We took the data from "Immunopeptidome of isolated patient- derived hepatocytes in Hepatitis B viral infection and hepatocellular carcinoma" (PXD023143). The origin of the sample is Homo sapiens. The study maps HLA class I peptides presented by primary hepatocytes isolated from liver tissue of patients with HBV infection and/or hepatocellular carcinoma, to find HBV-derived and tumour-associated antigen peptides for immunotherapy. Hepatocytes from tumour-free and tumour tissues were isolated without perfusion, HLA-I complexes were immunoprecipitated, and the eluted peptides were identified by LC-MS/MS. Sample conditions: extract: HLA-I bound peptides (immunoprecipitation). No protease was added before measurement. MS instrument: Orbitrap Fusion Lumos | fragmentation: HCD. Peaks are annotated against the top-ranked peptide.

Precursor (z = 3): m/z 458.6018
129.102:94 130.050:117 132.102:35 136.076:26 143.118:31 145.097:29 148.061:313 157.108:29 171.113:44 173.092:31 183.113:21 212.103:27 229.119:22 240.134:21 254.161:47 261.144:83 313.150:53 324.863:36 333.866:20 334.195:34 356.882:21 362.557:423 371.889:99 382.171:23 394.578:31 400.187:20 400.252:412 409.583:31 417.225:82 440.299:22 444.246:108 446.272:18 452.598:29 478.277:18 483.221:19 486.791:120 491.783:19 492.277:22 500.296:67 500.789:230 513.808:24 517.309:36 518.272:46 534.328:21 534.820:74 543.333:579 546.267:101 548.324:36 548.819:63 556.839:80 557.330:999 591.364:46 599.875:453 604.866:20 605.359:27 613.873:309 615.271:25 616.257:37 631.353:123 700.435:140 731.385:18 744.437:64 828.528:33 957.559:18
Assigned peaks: 130.050 is y1-18 | 136.076 is immonium Y | 148.061 is y1 | 254.161 is b2 | 261.144 is y2 | 417.225 is b3 | 440.299 is internal GRLI | 444.246 is b7^2 | 452.598 is precursor-18^3 | 491.783 is b8-18^2 | 492.277 is b8-17^2 | 500.789 is b8^2 | 518.272 is a4 | 546.267 is b4 | 548.324 is b9-18^2 | 548.819 is b9-17^2 | 557.330 is b9^2 | 604.866 is b10-18^2 | 605.359 is b10-17^2 | 613.873 is b10^2 | 700.435 is y6 | 731.385 is b6 | 828.528 is y7
Best candidate: RPYEKGRLIIE - 0.99
PTMs: none; Molecular formula: C62H104N18O17; Monoisotopic mass: 1372.7827 Da; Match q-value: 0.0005; Order not fixed by the main ion series: R1-P2